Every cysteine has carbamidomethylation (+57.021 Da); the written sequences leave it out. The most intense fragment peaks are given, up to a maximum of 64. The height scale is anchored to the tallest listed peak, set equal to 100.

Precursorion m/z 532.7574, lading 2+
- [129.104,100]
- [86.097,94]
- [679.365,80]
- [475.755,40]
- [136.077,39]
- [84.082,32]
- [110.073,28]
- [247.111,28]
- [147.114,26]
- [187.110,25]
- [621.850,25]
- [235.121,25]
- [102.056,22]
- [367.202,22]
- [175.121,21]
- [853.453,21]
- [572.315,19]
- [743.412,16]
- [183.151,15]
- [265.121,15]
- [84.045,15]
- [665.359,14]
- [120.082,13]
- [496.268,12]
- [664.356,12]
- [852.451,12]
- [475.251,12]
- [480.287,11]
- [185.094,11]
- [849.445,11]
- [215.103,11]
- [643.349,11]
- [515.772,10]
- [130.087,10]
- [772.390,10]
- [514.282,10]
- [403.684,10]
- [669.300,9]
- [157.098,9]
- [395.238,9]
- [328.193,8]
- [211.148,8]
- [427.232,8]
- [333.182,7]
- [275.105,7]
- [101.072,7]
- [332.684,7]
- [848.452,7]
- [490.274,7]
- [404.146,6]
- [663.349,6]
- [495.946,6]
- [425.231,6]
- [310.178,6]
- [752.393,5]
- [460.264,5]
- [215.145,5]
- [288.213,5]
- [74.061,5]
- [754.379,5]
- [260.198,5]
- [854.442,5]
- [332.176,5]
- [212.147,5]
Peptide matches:
1. EYEYLGYK (0.98)
Modified residues: none | Elemental formula: C51H69N9O16 | Calculated mass: 1063.4862 Da | Matched intensity: 41% | Protein: Prolyl 3-hydroxylase 2 (P3H2, Q8IVL5) | Location: 259-266 | Precursor neutral mass: 1063.500 Da | Termini: one end was not made by the enzyme
Fragment assignments:
- [129.104,100] y1-18
- [86.097,94] imm(L/I)
- [679.365,80] none
- [475.755,40] none
- [136.077,39] imm(Y)
- [84.082,32] imm(K-17)
- [110.073,28] none
- [247.111,28] none
- [147.114,26] y1
- [187.110,25] none
- [621.850,25] none
- [235.121,25] none
- [102.056,22] a1
- [367.202,22] y3
- [175.121,21] none
- [853.453,21] none
- [572.315,19] none
- [743.412,16] none
- [183.151,15] none
- [265.121,15] a2
- [84.045,15] imm(E-18)
- [665.359,14] none
- [120.082,13] none
- [496.268,12] none
- [664.356,12] none
- [852.451,12] none
- [475.251,12] none
- [480.287,11] y4
- [185.094,11] none
- [849.445,11] none
- [215.103,11] none
- [643.349,11] y5
- [515.772,10] none
- [130.087,10] y1-17
- [772.390,10] y6
- [514.282,10] none
- [403.684,10] none
- [669.300,9] none
- [157.098,9] none
- [395.238,9] none
- [328.193,8] none
- [211.148,8] none
- [427.232,8] none
- [333.182,7] none
- [275.105,7] b2-18
- [101.072,7] none
- [332.684,7] none
- [848.452,7] none
- [490.274,7] none
- [404.146,6] b3-18
- [663.349,6] none
- [495.946,6] none
- [425.231,6] none
- [310.178,6] y2
- [752.393,5] none
- [460.264,5] none
- [215.145,5] none
- [288.213,5] none
- [74.061,5] none
- [754.379,5] y6-18
- [260.198,5] none
- [854.442,5] none
- [332.176,5] none
- [212.147,5] none

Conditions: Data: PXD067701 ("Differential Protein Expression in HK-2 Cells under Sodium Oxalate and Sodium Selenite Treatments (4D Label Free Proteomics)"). In terms of species, the sample is from Homo sapiens. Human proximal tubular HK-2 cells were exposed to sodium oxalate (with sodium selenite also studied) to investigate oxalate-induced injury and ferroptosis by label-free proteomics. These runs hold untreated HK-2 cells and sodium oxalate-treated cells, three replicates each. Sample conditions: strain: HK-2; material: cells. Enzymatic digestion was performed using trypsin. Fragmentation by HCD; spectra measured on Q Exactive.